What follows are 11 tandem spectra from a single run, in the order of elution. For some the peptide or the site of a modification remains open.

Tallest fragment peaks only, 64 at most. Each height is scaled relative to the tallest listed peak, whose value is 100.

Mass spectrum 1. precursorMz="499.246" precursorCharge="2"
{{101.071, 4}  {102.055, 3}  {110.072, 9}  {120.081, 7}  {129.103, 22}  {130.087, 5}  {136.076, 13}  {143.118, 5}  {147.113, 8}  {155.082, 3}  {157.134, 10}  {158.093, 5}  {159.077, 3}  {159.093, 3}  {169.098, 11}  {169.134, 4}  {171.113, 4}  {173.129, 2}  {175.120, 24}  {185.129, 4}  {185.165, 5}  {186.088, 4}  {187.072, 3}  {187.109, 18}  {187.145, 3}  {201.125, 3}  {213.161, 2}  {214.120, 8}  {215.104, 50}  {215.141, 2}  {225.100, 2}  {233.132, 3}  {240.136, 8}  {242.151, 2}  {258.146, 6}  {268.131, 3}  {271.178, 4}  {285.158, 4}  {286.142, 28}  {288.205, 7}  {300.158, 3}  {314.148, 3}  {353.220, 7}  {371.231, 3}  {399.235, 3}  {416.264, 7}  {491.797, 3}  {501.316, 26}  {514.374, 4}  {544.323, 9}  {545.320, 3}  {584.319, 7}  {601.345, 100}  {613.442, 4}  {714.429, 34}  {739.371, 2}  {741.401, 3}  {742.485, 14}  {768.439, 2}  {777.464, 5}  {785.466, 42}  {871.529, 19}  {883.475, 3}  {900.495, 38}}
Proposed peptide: no peptide assigned
Precursor neutral mass: 996.477 Da
Several fragments fit a peptide of similar m/z: VNALGQQLR (2+, m/z 499.79): y1 175.120, b2 214.120, b3 285.158, y2 288.205, y3 416.264, y4 544.323, y5 601.345, y6 714.429, y7 785.466

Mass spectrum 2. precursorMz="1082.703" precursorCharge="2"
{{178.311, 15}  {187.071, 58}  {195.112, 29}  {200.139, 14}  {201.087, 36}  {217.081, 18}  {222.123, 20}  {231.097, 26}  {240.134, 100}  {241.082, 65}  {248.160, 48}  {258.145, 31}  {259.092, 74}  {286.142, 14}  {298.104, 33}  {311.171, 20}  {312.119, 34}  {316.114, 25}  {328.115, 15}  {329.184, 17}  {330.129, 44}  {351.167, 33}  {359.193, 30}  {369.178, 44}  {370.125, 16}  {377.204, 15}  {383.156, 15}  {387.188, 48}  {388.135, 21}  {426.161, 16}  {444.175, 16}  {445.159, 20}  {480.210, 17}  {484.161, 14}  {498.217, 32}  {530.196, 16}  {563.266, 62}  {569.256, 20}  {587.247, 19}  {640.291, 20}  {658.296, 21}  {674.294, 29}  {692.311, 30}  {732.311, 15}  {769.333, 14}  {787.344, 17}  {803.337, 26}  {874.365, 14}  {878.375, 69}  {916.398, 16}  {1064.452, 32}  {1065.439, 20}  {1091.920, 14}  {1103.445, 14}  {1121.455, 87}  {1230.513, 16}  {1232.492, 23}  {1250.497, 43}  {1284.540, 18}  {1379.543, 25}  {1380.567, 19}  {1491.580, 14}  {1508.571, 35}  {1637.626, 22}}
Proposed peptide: no peptide assigned
Precursor neutral mass: 2163.391 Da

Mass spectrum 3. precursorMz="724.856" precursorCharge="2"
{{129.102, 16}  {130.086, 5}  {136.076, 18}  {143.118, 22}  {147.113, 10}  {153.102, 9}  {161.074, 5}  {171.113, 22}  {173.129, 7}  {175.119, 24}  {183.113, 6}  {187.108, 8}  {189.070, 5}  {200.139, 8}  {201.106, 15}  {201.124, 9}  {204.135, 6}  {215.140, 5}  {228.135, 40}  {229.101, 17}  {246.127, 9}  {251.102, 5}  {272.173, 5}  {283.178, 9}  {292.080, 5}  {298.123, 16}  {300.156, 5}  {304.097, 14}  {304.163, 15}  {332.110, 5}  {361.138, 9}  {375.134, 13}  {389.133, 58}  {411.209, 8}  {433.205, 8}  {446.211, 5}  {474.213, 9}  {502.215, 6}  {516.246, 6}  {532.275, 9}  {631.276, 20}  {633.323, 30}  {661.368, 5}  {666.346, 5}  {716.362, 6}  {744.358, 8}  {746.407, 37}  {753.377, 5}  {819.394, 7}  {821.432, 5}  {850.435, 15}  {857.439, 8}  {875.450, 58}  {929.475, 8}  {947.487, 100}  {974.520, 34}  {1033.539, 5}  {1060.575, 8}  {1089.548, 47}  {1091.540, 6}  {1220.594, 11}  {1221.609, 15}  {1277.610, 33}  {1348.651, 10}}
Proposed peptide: no confident match
Precursor neutral mass: 1447.697 Da
Several fragments fit a peptide of similar m/z: VAGMDVELTVEER (2+, m/z 724.36): b2 171.113, y1 175.119, b3 228.135, y2 304.163, y3 433.205, y4 532.275, y5 633.323, y6 746.407, y7 875.450, y8 974.520, y9 1089.548, y11 1277.610

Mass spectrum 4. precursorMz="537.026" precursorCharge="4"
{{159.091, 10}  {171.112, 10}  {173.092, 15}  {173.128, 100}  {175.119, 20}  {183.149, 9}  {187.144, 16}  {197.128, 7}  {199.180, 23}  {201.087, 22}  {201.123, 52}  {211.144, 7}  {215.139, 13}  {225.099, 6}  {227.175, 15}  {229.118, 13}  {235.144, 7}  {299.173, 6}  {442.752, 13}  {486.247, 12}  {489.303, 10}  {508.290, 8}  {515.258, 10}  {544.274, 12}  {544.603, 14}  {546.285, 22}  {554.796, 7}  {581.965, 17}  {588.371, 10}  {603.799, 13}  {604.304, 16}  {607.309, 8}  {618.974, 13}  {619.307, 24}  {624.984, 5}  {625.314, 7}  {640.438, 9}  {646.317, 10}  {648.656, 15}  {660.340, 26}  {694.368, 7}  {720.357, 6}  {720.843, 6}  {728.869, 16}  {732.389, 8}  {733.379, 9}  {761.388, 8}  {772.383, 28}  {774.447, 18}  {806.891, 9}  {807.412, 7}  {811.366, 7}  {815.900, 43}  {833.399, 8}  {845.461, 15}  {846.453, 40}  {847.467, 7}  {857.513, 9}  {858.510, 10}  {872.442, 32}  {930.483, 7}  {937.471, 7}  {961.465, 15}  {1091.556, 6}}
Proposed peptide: unknown
Precursor neutral mass: 2144.075 Da

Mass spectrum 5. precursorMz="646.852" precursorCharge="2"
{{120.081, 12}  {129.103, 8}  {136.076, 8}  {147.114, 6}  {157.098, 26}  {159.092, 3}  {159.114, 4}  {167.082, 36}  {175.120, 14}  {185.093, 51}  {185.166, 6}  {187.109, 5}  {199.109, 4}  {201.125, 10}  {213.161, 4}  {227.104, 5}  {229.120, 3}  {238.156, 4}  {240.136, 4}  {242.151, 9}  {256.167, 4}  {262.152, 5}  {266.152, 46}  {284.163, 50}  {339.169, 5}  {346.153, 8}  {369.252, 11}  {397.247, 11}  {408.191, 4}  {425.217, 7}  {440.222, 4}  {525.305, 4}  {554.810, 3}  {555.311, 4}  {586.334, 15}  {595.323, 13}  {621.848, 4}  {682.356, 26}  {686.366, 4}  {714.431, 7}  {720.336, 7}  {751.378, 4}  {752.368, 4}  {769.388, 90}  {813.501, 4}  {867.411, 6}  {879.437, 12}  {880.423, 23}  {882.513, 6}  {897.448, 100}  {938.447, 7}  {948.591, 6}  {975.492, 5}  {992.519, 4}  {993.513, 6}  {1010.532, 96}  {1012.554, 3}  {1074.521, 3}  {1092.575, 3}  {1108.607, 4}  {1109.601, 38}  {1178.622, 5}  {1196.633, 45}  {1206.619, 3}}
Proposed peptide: not identified
Precursor neutral mass: 1291.689 Da

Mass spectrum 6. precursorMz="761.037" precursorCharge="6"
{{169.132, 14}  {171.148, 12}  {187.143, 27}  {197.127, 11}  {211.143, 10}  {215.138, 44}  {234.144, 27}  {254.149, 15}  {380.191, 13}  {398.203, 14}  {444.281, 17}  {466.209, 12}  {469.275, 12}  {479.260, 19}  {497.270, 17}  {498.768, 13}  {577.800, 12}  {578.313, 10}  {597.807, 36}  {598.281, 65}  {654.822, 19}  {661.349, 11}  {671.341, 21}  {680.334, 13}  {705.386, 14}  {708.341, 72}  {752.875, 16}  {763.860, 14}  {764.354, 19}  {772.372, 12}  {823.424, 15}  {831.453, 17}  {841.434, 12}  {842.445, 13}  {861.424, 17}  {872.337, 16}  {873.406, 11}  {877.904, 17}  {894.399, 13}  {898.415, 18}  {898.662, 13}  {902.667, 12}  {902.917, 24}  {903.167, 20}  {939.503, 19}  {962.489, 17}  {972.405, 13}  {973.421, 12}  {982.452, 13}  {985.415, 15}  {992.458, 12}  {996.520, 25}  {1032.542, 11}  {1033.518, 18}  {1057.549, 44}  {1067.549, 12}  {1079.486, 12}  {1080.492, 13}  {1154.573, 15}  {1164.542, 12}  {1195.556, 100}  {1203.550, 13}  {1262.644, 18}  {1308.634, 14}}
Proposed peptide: unidentified
Precursor neutral mass: 4560.178 Da

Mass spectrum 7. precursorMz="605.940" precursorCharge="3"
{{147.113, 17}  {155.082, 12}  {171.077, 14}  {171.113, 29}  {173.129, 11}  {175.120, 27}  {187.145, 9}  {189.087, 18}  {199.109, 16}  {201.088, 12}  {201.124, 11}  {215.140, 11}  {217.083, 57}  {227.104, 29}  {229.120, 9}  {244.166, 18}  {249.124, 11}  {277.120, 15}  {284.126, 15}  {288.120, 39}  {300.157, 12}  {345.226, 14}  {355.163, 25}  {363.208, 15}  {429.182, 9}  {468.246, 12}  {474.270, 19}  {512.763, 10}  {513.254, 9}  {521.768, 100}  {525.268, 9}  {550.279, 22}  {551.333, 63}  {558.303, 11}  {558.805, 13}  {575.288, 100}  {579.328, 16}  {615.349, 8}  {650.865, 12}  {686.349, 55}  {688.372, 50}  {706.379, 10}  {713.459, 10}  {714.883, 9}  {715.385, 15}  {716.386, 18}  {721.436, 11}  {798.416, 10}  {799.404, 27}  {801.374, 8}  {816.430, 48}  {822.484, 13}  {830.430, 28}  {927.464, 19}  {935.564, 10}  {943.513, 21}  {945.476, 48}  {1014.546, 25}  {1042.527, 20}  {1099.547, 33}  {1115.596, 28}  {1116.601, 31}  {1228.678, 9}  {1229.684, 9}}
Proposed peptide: unidentified
Precursor neutral mass: 1814.798 Da

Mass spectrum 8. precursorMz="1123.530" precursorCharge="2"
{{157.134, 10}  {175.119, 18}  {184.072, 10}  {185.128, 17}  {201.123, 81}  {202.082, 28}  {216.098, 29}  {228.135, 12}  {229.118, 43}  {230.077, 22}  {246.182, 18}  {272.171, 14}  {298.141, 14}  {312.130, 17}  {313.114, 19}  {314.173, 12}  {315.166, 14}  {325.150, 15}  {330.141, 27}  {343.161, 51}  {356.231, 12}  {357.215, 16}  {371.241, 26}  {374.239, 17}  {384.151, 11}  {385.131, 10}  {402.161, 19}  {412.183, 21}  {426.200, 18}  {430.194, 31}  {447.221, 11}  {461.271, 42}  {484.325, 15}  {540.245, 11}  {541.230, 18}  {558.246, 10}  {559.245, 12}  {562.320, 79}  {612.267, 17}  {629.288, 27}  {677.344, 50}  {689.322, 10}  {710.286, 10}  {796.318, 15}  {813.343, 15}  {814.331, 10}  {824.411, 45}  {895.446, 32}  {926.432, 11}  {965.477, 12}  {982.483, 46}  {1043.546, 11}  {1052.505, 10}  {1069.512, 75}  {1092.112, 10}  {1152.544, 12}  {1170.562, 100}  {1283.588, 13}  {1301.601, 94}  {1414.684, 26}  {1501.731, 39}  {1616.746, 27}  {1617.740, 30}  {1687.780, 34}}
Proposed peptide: no confident match
Precursor neutral mass: 2245.045 Da
Several fragments fit a peptide of similar m/z: DLNSQADSLMTSSAFDTSQVK (2+, m/z 1123.02): b2 229.118, y2 246.182, b3 343.161, y3 374.239, b4 430.194, y4 461.271, y5 562.320, b6 629.288, y6 677.344, y7 824.411, y8 895.446, y9 982.483, y10 1069.512, y11 1170.562, y12 1301.601, y13 1414.684, y15 1616.746, y16 1687.780

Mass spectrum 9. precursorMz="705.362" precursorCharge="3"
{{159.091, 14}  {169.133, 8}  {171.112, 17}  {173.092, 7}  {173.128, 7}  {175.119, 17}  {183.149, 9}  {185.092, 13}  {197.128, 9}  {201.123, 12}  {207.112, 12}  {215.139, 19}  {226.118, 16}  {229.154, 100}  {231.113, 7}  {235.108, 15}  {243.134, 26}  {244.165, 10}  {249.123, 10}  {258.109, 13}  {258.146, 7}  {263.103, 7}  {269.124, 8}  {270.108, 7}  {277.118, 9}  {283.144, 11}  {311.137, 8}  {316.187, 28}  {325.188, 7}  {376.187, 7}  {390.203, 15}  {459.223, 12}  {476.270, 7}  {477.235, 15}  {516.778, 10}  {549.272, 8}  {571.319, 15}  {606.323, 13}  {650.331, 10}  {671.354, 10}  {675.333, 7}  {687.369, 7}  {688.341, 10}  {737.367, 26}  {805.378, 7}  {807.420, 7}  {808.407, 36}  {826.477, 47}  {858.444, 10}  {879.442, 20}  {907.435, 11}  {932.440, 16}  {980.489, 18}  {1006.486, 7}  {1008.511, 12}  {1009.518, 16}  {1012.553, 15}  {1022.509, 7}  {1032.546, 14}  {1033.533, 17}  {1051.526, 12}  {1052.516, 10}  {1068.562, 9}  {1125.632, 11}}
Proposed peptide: no confident match
Precursor neutral mass: 2113.064 Da

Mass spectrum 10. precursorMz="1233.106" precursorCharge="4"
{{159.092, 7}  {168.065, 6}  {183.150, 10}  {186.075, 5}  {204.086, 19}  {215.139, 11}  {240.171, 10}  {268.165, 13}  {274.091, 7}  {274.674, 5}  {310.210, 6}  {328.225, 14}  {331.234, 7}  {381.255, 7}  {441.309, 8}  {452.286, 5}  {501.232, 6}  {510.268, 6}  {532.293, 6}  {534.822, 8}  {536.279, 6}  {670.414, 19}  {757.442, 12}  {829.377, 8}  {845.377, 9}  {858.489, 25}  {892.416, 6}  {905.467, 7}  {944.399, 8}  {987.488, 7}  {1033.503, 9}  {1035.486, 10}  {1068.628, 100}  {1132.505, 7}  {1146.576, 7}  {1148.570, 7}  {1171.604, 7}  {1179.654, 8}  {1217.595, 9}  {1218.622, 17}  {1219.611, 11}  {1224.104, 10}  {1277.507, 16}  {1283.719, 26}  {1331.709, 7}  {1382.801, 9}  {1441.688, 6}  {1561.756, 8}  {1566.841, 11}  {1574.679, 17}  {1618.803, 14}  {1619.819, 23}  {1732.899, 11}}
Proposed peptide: none found
Precursor neutral mass: 4928.395 Da

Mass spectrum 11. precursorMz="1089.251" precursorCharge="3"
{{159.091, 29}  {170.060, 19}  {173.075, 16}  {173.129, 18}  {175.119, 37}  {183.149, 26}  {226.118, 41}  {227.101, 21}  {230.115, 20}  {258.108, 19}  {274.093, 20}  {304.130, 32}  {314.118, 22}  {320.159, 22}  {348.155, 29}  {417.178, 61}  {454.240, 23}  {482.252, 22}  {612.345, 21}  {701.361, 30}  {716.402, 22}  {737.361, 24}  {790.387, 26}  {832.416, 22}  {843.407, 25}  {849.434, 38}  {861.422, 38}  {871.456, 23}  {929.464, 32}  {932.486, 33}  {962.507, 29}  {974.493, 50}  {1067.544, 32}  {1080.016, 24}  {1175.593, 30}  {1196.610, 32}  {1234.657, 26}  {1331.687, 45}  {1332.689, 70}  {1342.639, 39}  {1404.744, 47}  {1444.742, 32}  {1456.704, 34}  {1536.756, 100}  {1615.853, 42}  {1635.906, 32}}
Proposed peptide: not identified
Precursor neutral mass: 3264.731 Da

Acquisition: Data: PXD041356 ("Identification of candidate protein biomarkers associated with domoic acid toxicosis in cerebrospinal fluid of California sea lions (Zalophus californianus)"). Sample: Zalophus californianus. The sample: material: cerebrospinal fluid; setting: stranded animals in rehabilitation, collected post-mortem. The proteins had been digested by trypsin. Note that the instrument was Orbitrap Fusion Lumos.